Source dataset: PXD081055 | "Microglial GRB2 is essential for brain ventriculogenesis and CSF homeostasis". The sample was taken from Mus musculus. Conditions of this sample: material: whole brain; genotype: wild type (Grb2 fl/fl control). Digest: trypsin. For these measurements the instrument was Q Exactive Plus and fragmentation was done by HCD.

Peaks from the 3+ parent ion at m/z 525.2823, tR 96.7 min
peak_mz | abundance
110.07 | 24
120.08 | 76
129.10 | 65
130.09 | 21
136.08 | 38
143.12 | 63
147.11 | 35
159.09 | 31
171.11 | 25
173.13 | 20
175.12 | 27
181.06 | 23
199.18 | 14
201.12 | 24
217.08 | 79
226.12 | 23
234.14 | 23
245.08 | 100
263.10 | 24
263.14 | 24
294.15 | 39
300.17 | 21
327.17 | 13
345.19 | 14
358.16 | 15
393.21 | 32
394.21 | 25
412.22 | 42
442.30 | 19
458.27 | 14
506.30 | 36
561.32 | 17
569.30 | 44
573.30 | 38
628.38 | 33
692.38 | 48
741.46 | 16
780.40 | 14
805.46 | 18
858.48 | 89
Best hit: GLTSDNKPSLSWLR
Est. probability: 70%
Other possibilities: anything else (30%)
Identified fragments: 143.12 (a2); 159.09 (imm(W)); 171.11 (b2); 175.12 (y1); 561.32 (y4); 858.48 (y7)